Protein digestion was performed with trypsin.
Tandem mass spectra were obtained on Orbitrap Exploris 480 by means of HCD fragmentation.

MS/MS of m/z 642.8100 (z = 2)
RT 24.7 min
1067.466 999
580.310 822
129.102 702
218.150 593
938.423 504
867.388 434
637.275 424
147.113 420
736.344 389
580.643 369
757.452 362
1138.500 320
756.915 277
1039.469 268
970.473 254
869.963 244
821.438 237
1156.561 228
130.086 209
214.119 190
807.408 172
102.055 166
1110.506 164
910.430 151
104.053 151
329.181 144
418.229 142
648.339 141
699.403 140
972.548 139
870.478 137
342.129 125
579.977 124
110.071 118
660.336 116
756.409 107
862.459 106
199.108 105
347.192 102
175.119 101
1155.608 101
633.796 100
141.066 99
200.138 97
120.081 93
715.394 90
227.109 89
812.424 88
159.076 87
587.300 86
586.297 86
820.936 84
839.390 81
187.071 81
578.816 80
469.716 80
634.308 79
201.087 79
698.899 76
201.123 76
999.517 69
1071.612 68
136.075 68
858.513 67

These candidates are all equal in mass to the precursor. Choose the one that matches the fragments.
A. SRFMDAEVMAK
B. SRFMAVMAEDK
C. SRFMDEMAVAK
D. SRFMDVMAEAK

D, that is, SRFMDVMAEAK.

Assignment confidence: secure, 99%
Peak labels:
- 102.06: Imm-E
- 104.05: Imm-M
- 120.08: Imm-F
- 129.10: y1-H2O
- 130.09: y1-NH3
- 147.11: y1
- 200.14: y2-H2O
- 201.09: internal AE
- 201.12: y2-NH3
- 218.15: y2
- 329.18: y3-H2O
- 347.19: y3
- 418.23: y4
- 469.72: b8^2
- 633.80: parent-H2O^2
- 637.28: b5
- 648.34: y6
- 736.34: b6
- 839.39: a7
- 867.39: b7
- 910.43: a8
- 938.42: b8
- 1039.47: a9
- 1067.47: b9
- 1110.51: a10
- 1138.50: b10